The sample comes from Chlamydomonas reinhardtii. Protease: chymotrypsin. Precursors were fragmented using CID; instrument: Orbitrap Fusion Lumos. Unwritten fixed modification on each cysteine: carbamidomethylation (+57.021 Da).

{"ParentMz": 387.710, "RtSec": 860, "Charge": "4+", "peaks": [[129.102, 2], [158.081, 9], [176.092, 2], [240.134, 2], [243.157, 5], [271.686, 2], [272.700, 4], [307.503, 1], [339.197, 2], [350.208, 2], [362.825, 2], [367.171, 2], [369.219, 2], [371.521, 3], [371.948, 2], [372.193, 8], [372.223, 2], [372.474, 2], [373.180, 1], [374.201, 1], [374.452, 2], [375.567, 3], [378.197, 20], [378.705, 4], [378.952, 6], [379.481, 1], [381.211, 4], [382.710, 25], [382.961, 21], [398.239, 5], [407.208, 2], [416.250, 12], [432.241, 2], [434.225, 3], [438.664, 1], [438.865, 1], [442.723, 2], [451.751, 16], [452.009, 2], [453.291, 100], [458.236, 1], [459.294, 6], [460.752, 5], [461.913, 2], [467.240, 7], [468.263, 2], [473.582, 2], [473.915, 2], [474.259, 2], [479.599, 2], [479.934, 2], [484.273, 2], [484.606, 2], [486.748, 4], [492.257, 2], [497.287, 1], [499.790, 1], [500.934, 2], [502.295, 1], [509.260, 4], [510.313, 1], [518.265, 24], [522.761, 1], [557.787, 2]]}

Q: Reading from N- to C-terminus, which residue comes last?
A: L/I, that is, leucine or isoleucine.

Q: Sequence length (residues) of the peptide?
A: 14 residues in total.

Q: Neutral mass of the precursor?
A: The neutral mass is 1546.811 Da, from (m/z − 1.00728) × 4.

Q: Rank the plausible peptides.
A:
1) KLSSPN(deam)GGM(ox)DKKRL (98%)

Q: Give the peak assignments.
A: 272.700 [y4^2], 307.503 [y8^3], 372.223 [DKK internal], 378.197 [y10^3], 398.239 [b4-H2O], 407.208 [y11^3], 416.250 [b4], 432.241 [y7^2], 451.751 [y8-H2O^2], 460.752 [y8^2], 473.915 [y13^3], 509.260 [y9-H2O^2], 518.265 [y9^2], 557.787 [y10-H2O^2]

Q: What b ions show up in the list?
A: b4.

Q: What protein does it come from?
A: 60S ribosomal protein L7 (CHLRE_12g537800v5, A0A2K3D598), residues 203 to 216.

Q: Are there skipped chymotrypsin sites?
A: 1 left uncut: after L2.